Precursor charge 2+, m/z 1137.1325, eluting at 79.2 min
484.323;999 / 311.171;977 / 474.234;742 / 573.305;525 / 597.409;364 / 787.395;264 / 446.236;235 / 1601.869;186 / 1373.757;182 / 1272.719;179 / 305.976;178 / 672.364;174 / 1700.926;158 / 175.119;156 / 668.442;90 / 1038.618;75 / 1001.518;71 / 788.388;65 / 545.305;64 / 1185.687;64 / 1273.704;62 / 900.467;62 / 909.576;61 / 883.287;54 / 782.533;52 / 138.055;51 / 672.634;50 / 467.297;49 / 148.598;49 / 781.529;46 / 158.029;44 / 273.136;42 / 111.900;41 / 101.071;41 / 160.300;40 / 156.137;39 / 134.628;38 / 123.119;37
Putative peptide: (+26.02)-VGQYVVDLTSFEQLALPVLR [very likely]
Monoisotopic mass: 2272.2467 Da; Precursor mass error: +1.6 ppm; Intensity explained: 87%; Backbone bonds with an ion: 15 of 19; Protein match: Cancer-related nucleoside-triphosphatase (NTPCR, Q9BSD7); Protein positions: 78-97; Observed mass: 2272.250 Da; Order taken from the database: V1-Q3, P17-L19
Fragment assignments: {"101.07": "Q immonium", "175.12": "y1+", "311.17": "b3+", "446.24": "a4+", "467.30": "y4-NH3+", "474.23": "b4+", "484.32": "y4+", "545.31": "a5+", "573.31": "b5+", "597.41": "y5+", "668.44": "y6+", "672.36": "b6+", "781.53": "y7+", "787.40": "b7+", "900.47": "b8+", "909.58": "y8+", "1001.52": "b9+", "1038.62": "y9+", "1185.69": "y10+", "1272.72": "y11+", "1373.76": "y12+", "1601.87": "y14+", "1700.93": "y15+"}

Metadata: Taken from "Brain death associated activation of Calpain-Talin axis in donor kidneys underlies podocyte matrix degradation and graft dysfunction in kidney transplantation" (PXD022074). Organism: Homo sapiens. The enzyme used for digestion was trypsin. Note that the instrument was Q Exactive HF.